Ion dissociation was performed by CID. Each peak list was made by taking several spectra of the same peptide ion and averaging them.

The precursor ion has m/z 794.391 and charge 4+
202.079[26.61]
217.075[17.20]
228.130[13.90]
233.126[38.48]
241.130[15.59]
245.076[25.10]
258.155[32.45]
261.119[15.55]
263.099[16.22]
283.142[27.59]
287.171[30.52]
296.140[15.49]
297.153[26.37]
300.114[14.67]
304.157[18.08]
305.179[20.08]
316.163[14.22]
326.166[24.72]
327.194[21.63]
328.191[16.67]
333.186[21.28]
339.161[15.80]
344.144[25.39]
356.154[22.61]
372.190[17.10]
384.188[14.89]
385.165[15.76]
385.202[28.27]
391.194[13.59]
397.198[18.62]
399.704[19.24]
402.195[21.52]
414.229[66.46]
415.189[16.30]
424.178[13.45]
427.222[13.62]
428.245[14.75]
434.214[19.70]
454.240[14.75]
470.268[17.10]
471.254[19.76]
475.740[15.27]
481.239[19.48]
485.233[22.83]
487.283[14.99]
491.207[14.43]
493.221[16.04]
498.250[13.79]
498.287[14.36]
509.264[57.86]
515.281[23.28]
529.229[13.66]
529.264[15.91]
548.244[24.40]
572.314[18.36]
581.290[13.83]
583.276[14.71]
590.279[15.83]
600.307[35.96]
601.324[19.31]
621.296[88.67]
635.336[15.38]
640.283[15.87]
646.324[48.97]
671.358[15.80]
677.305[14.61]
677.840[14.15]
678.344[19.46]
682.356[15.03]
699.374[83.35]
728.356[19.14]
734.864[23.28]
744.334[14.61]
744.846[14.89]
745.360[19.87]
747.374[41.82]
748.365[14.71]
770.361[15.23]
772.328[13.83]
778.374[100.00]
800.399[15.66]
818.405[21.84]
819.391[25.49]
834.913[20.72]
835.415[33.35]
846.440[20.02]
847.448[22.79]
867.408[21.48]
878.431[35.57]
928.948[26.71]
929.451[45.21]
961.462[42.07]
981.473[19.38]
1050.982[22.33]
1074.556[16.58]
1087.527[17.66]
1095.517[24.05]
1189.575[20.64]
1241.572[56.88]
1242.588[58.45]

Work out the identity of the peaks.
202.079 internal-SN, 217.075 internal-DE-CO, 228.130 internal-NL, 233.126 internal-PY-CO, 245.076 internal-DE, 261.119 internal-PY, 263.099 internal-FD, 287.171 a_3, 297.153 b_3-H2O, 305.179 y_3, 344.144 internal-DID, 397.198 b_4-NH3, 402.195 internal-SLSN, 414.229 b_4, 415.189 internal-EVW, 424.178 internal-PYY, 428.245 internal-LSNL, 481.239 b_8^2, 491.207 internal-FDID, 509.264 y_5, 529.264 b_9-NH3^2, 548.244 internal-WVFD, 572.314 a_5, 583.276 b_5-NH3, 600.307 b_5, 621.296 y_11^2, 646.324 y_6, 677.840 y_12^2, 678.344 y_12^2 M+1, 682.356 b_6-NH3, 699.374 b_6, 734.864 y_13^2, 744.846 b_13-H2O^2, 745.360 b_13-H2O^2 M+1, 747.374 y_7, 748.365 y_7 M+1, 778.374 y_14^2, 800.399 y_8-H2O, 818.405 y_8, 834.913 y_15^2, 835.415 y_15^2 M+1, 846.440 b_7, 878.431 y_16^2, 928.948 y_17^2, 929.451 y_17^2 M+1, 961.462 b_8, 981.473 y_9, 1050.982 y_19^2, 1074.556 b_9, 1189.575 b_10, 1241.572 y_11, 1242.588 y_11 M+1

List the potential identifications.
GKEVWVFDIDETSLSNLPYYATHGFGTK
Match confidence: very strong